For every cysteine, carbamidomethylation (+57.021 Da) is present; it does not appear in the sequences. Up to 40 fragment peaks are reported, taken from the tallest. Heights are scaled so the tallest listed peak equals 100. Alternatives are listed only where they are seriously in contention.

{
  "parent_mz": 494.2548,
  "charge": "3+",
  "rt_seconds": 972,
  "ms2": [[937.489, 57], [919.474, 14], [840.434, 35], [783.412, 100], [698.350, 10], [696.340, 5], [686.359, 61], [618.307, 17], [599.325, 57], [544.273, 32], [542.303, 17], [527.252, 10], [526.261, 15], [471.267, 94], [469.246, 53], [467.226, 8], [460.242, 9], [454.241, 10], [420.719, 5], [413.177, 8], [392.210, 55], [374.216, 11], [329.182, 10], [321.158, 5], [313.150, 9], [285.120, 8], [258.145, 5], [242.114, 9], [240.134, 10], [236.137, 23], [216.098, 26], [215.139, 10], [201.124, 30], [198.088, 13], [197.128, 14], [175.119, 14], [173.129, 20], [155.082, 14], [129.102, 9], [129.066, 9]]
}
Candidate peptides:
1) LSGASQPGPSGAPAQR 99%
Mods: none | Precursor mass error: -0.3 ppm | Share of listed intensity explained: 92% | Protein: Reticulophagy regulator 3 (RETREG3, Q86VR2) | Position in protein: 410-425 | Measured neutral mass: 1479.743 Da | Stretches of unproven order: L1-S2, S5-Q6, A14-Q15
Labelled peaks: 175.119 (y1 +R); 374.216 (y3 +AQ); 471.267 (y4 +P); 236.137 (y4^2+); 542.303 (y5 +A); 599.325 (y6 +G); 686.359 (y7 +S); 783.412 (y8 +P); 392.210 (y8^2+); 840.434 (y9 +G); 420.719 (y9^2+); 937.489 (y10 +P); 469.246 (y10^2+); 201.124 (b2 +LS); 258.145 (b3 +G); 329.182 (b4 +A); 544.273 (b6 +SQ); 698.350 (b8 +PG); 454.241 (y4-17); 919.474 (y10-18); 460.242 (y10-18^2+); 240.134 (b3-18); 526.261 (b6-18); 527.252 (b6-17); 173.129 (a2); 129.066 (int. GA); 155.082 (int. PG); 198.088 (int. SQ-18); 216.098 (int. SQ); 242.114 (int. GPS); 313.150 (int. SQP); 467.226 (int. PGPSGA)

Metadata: The biological source of the sample is Homo sapiens. Note that fragmentation was by HCD.